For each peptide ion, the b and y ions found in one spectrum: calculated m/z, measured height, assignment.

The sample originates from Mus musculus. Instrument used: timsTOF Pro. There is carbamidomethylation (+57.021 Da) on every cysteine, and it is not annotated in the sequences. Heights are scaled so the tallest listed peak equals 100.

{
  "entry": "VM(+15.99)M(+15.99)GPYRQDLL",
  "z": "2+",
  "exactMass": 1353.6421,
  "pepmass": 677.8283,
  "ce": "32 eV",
  "mz_values": [394.146, 451.168, 548.221, 867.385, 904.489, 961.510, 995.444],
  "intensity_values": [100, 81, 28, 53, 77, 27, 69],
  "ann": ["b3+", "b4+", "b5+", "b7+", "y7+", "y8+", "b8+"]
}

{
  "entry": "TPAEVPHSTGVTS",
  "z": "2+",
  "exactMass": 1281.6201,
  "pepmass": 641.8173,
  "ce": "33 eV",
  "mz_values": [399.187, 464.235, 498.256, 551.267, 688.326, 732.367, 785.379, 819.400, 884.447, 920.447, 977.469, 1013.490, 1076.537, 1084.527],
  "intensity_values": [53, 38, 100, 8, 50, 54, 64, 31, 58, 26, 35, 36, 48, 85],
  "ann": ["b4+", "y5+", "b5+", "y6+", "y7+", "b7+", "y8+", "b8+", "y9+", "b9+", "b10+", "y10+", "b11+", "y11+"]
}

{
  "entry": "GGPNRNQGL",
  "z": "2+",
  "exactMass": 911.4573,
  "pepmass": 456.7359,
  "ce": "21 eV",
  "mz_values": [317.182, 326.146, 431.225, 482.247, 587.326, 596.290, 701.369, 724.349, 781.370, 798.422],
  "intensity_values": [53, 46, 46, 65, 37, 49, 30, 100, 68, 28],
  "ann": ["y3+", "b4+", "y4+", "b5+", "y5+", "b6+", "y6+", "b7+", "b8+", "y7+"]
}

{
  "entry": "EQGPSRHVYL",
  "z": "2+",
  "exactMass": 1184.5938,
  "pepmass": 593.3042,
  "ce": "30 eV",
  "mz_values": [295.165, 531.293, 655.316, 687.394, 792.375, 871.478, 891.443, 928.500],
  "intensity_values": [49, 69, 39, 9, 81, 38, 100, 76],
  "ann": ["y2+", "y4+", "b6+", "y5+", "b7+", "y7+", "b8+", "y8+"]
}